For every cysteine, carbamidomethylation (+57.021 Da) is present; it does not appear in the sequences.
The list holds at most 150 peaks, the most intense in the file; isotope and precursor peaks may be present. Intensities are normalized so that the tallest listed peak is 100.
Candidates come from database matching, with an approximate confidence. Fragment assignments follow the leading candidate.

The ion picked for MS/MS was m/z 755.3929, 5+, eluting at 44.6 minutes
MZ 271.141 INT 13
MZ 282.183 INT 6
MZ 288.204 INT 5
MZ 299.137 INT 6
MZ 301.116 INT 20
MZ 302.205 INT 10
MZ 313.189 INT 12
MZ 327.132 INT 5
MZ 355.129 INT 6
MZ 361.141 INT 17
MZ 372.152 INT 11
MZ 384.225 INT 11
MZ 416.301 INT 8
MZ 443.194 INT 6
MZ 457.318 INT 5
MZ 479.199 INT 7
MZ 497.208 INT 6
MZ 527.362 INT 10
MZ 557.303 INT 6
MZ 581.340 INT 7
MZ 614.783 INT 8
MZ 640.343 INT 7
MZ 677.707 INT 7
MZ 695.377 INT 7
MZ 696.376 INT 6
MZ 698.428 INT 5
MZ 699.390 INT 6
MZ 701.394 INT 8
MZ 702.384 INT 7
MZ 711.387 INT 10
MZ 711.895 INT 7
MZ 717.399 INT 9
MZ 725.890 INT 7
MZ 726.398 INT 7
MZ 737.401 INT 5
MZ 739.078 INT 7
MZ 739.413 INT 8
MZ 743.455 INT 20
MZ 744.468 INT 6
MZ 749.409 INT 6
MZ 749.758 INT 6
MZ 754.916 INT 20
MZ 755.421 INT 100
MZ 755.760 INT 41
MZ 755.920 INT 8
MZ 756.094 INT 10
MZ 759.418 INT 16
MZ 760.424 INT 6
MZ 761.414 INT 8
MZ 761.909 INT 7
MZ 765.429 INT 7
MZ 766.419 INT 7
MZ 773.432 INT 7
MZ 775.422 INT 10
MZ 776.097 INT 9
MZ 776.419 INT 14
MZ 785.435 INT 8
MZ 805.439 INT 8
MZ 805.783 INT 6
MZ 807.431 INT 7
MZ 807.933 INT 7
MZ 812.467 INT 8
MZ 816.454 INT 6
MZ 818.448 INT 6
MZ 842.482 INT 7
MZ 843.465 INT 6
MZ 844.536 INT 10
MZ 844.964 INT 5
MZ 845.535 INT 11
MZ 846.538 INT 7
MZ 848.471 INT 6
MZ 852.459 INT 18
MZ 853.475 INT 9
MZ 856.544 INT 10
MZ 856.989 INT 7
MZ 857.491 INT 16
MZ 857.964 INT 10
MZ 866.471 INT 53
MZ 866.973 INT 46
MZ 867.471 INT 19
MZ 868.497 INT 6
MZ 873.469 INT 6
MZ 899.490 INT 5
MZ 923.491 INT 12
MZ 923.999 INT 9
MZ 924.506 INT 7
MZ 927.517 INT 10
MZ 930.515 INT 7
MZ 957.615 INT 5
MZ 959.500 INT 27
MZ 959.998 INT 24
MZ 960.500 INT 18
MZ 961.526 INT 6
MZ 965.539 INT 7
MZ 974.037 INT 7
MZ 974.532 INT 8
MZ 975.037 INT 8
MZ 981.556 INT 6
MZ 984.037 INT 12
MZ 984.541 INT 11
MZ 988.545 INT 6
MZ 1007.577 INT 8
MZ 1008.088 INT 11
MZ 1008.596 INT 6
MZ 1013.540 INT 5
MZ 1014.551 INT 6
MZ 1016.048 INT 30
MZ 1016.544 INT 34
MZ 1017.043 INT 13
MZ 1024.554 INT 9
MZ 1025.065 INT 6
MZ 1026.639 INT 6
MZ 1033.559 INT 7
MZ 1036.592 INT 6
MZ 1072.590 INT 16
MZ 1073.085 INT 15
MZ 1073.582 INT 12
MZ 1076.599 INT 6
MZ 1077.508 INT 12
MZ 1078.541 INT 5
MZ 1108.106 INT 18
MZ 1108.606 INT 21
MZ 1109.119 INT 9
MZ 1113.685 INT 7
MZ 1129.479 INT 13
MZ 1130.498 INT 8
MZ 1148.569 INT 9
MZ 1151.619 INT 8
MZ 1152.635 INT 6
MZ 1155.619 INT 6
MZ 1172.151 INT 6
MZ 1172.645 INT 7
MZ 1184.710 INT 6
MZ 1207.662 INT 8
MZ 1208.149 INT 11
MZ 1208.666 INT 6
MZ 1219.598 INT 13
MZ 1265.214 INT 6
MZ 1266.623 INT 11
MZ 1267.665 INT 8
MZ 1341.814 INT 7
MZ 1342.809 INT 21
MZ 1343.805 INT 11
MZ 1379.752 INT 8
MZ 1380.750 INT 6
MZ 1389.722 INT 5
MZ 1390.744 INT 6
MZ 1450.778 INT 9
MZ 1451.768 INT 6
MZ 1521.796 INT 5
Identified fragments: y3 at 416.30 | y6 at 759.42 | y7 at 873.47 | y9 at 1077.51 | y10 at 1148.57 | y11 at 1219.60 | y13 at 1389.72 | y18(2+) at 959.50 | y19(2+) at 1016.05 | y19(3+) at 677.71 | y20(2+) at 1072.59 | y21(2+) at 1108.11 | y21(3+) at 739.08 | y22(2+) at 1172.15 | y23(2+) at 1207.66 | y23(3+) at 805.44 | y35(5+) at 695.38 | b3 at 301.12 | b4 at 372.15 | b5 at 443.19 | y15-NH3(2+) at 807.43 | y27-H2O(2+) at 1390.74 | b4-NH3 at 355.13 | b13-H2O at 1129.48 | int. AQA at 271.14 | int. LAQ at 313.19 | int. LAQA at 384.23 | y21(3+) 13C at 739.41 | y6 13C at 760.42 | y15-NH3(2+) 13C at 807.93 | y18(2+) 13C at 960.00 | y18(2+) 13C2 at 960.50 | y19(2+) 13C at 1016.54 | y19(2+) 13C2 at 1017.04 | y20(2+) 13C at 1073.09 | y20(2+) 13C2 at 1073.58 | y21(2+) 13C at 1108.61 | y22(2+) 13C at 1172.65
Assignment: ANDAAGDGTTTATVLAQAIITEGLKAVAAGM[+15.9949]NPMDLKR
Certainty: medium, 80%
Close rivals: ANDAAGDGTTTATVLAQAIITEGLKAVAAGMNPM[+15.9949]DLKR - very low, 5%
The peaks do not settle the modification site.
Observed mass: 3771.928 Da

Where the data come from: Protease for the digest: trypsin. These are HCD spectra acquired on Q Exactive HF.